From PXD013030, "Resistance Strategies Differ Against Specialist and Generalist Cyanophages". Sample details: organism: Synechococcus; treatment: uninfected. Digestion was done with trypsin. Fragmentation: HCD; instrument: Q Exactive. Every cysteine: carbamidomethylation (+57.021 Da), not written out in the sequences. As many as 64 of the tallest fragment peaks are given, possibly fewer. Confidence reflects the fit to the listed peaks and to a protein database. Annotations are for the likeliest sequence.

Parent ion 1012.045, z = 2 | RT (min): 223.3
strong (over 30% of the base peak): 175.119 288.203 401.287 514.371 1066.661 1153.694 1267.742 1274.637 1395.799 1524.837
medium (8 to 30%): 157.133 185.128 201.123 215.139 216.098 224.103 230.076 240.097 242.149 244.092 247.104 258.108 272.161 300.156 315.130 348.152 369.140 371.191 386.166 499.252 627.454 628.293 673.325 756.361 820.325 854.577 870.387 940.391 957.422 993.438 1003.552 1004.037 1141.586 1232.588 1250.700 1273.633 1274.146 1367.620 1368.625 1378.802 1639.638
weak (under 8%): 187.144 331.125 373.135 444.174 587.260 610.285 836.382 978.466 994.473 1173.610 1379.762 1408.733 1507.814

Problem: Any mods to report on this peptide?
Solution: No.

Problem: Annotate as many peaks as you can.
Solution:
ion	m/z
y1	175.119
y2	288.203
y3	401.287
y4	514.371
y5	627.454
y7	854.577
y9	1066.661
y10	1153.694
y11	1267.742
y12	1395.799
y13	1524.837
b2	185.128
b4	371.191
b5	499.252
b6	628.293
b8	870.387
b9	957.422
y11-17	1250.700
y13-17	1507.814
b6-18	610.285
b9-17	940.391
a2	157.133
internal DQ-28	216.098
internal DN	230.076
internal QE-18	240.097
internal DQ	244.092
internal QE	258.108
internal LAD	300.156
internal ADQ	315.130
internal DQE	373.135
internal QEQ	386.166
internal ADQE	444.174

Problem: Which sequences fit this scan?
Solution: ALADQEQNSPDNLLLLLR [99%]